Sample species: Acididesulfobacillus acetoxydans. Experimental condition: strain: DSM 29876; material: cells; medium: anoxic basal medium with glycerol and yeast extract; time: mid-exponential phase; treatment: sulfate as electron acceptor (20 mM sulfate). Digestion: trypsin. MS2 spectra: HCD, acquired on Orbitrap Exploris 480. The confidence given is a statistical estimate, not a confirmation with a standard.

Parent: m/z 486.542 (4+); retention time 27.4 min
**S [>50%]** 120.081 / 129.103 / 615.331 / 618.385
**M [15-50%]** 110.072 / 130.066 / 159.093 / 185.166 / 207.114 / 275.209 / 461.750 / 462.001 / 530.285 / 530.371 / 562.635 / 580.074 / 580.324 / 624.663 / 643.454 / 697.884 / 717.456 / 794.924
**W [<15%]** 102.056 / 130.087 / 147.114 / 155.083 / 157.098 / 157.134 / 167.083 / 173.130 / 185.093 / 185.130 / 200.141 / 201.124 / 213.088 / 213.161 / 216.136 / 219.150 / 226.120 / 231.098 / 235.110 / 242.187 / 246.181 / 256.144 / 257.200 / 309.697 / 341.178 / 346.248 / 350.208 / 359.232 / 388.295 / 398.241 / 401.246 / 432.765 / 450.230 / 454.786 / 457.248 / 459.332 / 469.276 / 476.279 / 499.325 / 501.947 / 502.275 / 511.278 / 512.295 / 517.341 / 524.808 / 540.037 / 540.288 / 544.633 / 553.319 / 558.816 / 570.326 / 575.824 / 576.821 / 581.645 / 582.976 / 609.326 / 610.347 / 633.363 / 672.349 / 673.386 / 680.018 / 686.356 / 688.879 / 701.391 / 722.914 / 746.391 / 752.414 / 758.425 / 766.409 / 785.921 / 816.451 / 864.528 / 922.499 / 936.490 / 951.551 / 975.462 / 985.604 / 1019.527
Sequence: LVSKAPQSFNDIIALAKK - 99%
Formula: C89H151N23O25
Backbone bonds with an ion: 11 of 17
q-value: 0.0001
Source protein: Bacterial extracellular solute-binding protein (DEACI_0577, A0A8S0XBP5)
Protein positions: 166-183
Organism: Acididesulfobacillus acetoxydans
Measured neutral mass: 1942.139 Da
Peaks accounted for: imm F 120.081; y1-H2O+ 129.103; y1-NH3+ 130.087; y1+ 147.114; a2+ 185.166; b2+ 213.161; y2-H2O+ 257.200; y2+ 275.209; y3+ 346.248; y4+ 459.332; b5+ 499.325; y5+ 530.371; y11++ 610.347; y6+ 643.454; y13++ 722.914; y14++ 758.425; y9+ 985.604